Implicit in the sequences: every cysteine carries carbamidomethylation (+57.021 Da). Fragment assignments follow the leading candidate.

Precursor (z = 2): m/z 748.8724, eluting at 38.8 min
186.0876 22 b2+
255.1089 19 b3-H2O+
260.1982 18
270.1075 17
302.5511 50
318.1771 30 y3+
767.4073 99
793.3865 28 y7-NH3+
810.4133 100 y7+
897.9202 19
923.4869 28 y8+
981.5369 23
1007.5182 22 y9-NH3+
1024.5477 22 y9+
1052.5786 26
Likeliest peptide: ANSEATLGTYK(+43.01)GNK [35%]
Precursor neutral mass: 1495.730 Da

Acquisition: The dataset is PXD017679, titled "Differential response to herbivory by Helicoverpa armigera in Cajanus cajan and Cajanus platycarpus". Sample origin: Cajanus cajan. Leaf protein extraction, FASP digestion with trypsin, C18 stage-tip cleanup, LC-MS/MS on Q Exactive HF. The proteins were cleaved with trypsin. What were the spectra measured on? Q Exactive HF.